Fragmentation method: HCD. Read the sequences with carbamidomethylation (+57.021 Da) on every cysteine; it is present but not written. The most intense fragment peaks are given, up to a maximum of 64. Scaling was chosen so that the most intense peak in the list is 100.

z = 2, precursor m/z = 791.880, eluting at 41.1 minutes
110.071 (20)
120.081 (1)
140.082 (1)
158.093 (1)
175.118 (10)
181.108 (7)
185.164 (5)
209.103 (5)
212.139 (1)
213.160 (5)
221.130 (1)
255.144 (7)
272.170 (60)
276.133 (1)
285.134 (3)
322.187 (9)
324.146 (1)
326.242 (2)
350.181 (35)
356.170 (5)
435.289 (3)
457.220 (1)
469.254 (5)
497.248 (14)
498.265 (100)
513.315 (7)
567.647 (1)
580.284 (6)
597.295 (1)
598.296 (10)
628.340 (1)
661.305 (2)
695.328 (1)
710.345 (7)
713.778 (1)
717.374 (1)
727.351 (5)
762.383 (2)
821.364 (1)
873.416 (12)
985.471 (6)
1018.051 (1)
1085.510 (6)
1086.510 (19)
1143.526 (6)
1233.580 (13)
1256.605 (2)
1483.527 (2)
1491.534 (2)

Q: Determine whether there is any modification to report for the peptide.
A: Yes. On the peptide: acetylation on the N-terminus.

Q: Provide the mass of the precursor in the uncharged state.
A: Taking the proton mass 1.00728 off the m/z and then multiplying by 2 gives 1581.745 Da.

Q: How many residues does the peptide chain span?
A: 13 amino acid residues.

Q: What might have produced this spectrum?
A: [+42.0106]-VAHFTFQPDPEPR
Confidence: 0.99

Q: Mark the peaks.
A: immonium H (110.071) | immonium F (120.081) | y1-NH3 (158.093) | y1 (175.118) | AH-CO internal (181.108) | AH internal (209.103) | y2-NH3 (255.144) | y2 (272.170) | FQ internal (276.133) | HF internal (285.134) | a3 (322.187) | b3 (350.181) | AHF internal (356.170) | AHFT internal (457.220) | a4 (469.254) | b4 (497.248) | y4 (498.265) | b5-H2O (580.284) | b5 (598.296) | y6 (710.345) | b6-H2O (727.351) | b7 (873.416) | y8 (985.471) | b9 (1085.510) | y9 (1086.510) | y10 (1233.580)

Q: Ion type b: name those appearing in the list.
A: b3, b4, b5, b7 and b9.

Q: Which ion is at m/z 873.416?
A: It is b7 at m/z 873.416: the first 7 residues (VAHFTFQ), charge 1+.

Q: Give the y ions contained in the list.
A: y1, y2, y4, y6, y8, y9 and y10.

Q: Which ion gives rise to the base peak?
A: Peak m/z 498.265 -> y4: the last 4 residues (PEPR), charge 1+.